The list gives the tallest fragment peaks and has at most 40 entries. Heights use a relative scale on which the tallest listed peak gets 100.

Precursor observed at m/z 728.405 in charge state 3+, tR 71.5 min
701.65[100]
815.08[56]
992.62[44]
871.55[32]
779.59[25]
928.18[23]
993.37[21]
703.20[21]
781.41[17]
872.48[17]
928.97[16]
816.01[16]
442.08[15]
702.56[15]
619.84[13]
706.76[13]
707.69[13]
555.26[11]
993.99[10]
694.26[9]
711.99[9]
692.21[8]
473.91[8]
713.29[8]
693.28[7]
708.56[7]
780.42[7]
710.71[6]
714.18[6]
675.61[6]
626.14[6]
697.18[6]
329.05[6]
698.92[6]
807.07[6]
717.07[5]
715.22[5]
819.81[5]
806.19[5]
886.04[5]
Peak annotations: 329.05 = b3+, 442.08 = b4+, 555.26 = b5+, 706.76 = b15++, 779.59 = y15++, 815.08 = y16++, 871.55 = y17++, 928.18 = y18++, 992.62 = y19++
Best match: [Carbamidomethyl]-AAELIANSLATAGDGLIELRK
Conf.: 35%
Other possibilities: something unlisted 65%
Precursor neutral mass: 2182.193 Da

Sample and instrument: Proteins were cut into peptides with trypsin. Fragmented by CID. Fragment tolerance: 0.5 m/z.